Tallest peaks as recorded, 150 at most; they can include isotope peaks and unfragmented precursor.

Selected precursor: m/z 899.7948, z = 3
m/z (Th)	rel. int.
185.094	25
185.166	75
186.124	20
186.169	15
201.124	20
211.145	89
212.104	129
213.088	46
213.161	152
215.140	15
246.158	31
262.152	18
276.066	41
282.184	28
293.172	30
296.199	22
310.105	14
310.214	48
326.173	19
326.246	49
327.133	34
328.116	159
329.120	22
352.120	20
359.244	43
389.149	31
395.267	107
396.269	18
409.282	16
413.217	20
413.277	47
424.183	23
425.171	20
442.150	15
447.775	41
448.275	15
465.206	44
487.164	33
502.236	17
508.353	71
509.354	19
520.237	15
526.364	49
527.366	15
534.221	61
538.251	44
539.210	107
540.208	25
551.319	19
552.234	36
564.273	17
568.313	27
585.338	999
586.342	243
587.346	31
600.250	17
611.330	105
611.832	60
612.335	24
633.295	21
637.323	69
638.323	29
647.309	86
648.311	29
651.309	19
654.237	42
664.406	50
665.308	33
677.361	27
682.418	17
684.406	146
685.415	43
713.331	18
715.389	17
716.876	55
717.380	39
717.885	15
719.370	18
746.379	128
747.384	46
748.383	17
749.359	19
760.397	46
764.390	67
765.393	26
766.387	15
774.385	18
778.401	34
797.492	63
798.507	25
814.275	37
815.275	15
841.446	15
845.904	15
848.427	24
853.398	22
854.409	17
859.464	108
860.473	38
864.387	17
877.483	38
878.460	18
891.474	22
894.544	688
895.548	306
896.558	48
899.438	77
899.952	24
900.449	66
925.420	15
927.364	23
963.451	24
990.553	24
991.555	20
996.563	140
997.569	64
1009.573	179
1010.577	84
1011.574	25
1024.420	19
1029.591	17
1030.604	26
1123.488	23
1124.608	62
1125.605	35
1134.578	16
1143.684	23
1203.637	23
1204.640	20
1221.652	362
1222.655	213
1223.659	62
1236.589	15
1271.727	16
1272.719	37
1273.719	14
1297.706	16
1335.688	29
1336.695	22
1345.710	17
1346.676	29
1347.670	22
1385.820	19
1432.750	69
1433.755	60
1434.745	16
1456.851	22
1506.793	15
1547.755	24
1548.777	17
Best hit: VLLSIC(+47.98)SLLC(+57.02)DPNPDDPLVPEIAR
ID confidence: 0.90
Modifications: trioxidation on C6 and carbamidomethylation on C10
Theoretical neutral mass: 2696.3401 Da
Precursor error: +8.3 ppm
Explained intensity: 78%
Neutral mass: 2696.363 Da
Residues the ladder does not order: V1-L2, P20-E21, A23-R24
Peaks accounted for: 185.094 -> internal DP-CO; 185.166 -> a2; 186.169 -> a2 13C; 201.124 -> internal LS; 211.145 -> internal PL; 212.104 -> internal PN; 213.088 -> internal DP; 213.161 -> b2; 246.158 -> y2; 276.066 -> internal C(+57.02)D; 293.172 -> y5²⁺; 310.214 -> internal PLV; 326.173 -> internal DPL; 326.246 -> b3; 327.133 -> internal DPN; 328.116 -> internal PDD; 329.120 -> internal PDD 13C; 352.120 -> internal SIC(+47.98); 359.244 -> y3; 389.149 -> internal LC(+57.02)D; 395.267 -> b4-H2O; 396.269 -> b4-H2O 13C; 413.277 -> b4; 424.183 -> internal DPNP; 425.171 -> internal PDDP; 447.775 -> y8²⁺; 448.275 -> y8²⁺ 13C; 465.206 -> internal LSIC(+47.98); 487.164 -> internal C(+57.02)DPN; 502.236 -> internal LLC(+57.02)D; 508.353 -> b5-H2O; 509.354 -> b5-H2O 13C; 526.364 -> b5; 527.366 -> b5 13C; 538.251 -> internal PDDPL; 539.210 -> internal PNPDD; 568.313 -> y5-NH3; 585.338 -> y5; 586.342 -> y5 13C; 587.346 -> y5 13C2; 611.330 -> y11²⁺; 611.832 -> y11²⁺ 13C; 612.335 -> y11²⁺ 13C2; 637.323 -> internal PDDPLV; 638.323 -> internal PDDPLV 13C; 677.361 -> b6; 684.406 -> y6; 685.415 -> y6 13C; 716.876 -> y13²⁺; 717.380 -> y13²⁺ 13C; 717.885 -> y13²⁺ 13C2; 746.379 -> b7-H2O; 747.384 -> b7-H2O 13C; 748.383 -> b7-H2O 13C2; 764.390 -> b7; 765.393 -> b7 13C; 774.385 -> y14²⁺; 797.492 -> y7; 845.904 -> y15-NH3²⁺; 859.464 -> b8-H2O; 860.473 -> b8-H2O 13C; 877.483 -> b8; 894.544 -> y8; 895.548 -> y8 13C; 896.558 -> y8 13C2; 990.553 -> b9; 991.555 -> b9 13C; 1009.573 -> y9; 1010.577 -> y9 13C; 1011.574 -> y9 13C2; 1124.608 -> y10; 1125.605 -> y10 13C; 1203.637 -> y11-H2O; 1204.640 -> y11-H2O 13C; 1221.652 -> y11; 1222.655 -> y11 13C; 1223.659 -> y11 13C2; 1335.688 -> y12; 1336.695 -> y12 13C; 1432.750 -> y13; 1433.755 -> y13 13C

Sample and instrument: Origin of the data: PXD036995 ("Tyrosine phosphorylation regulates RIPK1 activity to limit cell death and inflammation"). Sample organism: Homo sapiens. Sample conditions: strain: HEK293T; material: cells; genotype: overexpression of Flag-tagged human RIPK1; treatment: anti-Flag pull-down of Flag-RIPK1; extract: anti-Flag immunoprecipitate, in-gel tryptic digest. The enzyme used for digestion was trypsin. Fragmentation was carried out by HCD, with Orbitrap Fusion as the instrument.